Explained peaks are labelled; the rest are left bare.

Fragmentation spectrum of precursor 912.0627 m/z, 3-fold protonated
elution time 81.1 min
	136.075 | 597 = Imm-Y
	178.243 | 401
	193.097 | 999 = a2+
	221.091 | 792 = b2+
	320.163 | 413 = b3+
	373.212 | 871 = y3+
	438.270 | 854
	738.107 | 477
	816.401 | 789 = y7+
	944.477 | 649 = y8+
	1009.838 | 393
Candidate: GYVTDMQHYQEM[Oxidation]YQQSINEPEK - tentative or GYVTDM[Oxidation]QHYQEMYQQSINEPEK - speculative
Same sequence; the site is what is uncertain.

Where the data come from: The sample: organism: Saccharomyces cerevisiae. Proteins were subjected to digestion with trypsin. Fragmentation: HCD.